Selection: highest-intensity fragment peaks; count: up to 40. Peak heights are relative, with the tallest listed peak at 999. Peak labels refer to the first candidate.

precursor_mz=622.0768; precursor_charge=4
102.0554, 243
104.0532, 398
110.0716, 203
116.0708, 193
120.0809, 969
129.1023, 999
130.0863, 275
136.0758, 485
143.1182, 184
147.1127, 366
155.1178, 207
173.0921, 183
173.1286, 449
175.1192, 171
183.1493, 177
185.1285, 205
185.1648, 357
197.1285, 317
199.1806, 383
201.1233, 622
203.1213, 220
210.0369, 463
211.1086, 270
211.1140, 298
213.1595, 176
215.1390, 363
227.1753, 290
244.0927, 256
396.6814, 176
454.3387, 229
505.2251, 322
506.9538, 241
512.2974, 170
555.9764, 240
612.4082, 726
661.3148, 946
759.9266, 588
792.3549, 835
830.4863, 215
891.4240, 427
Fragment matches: 129.1023 = y(1)-H2O, 661.3148 = y(6), 792.3549 = y(7), 612.4082 = b(6), 891.4240 = y(8), 104.0532 = immonium M, 147.1127 = y(1), 505.2251 = y(4), 130.0863 = y(1)-NH3, 102.0554 = immonium E, 454.3387 = b(4), 396.6814 = y(7)^2, 512.2974 = b(10)^2
What it could be:
- KVIISAPANEEDITIVMGVNEDK | 90%
Modifications: none
Theoretical neutral mass: 2484.2782 Da
Matched intensity: 41%
Bond coverage: 8 of 22
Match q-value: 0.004
Protein: Glyceraldehyde-3-phosphate dehydrogenase 1 (gapA, P09124)
Position in protein: 116-138
Organism: Bacillus subtilis
Neutral mass: 2484.278 Da
Stretches of unproven order: K1-I4, S5-A6, P7-E10, E11-I15, G18-V19, N20-D22

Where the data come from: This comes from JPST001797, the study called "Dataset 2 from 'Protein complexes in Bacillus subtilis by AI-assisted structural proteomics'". In terms of species, the sample is from Bacillus subtilis subsp. subtilis str. 168. Experimental condition: strain: 168; material: cell debris (insoluble fraction); treatment: in-cell crosslinking with DSSO; fraction: SCX 5, SEC 7. Proteolysis: trypsin. The spectra were recorded on Q Exactive HF.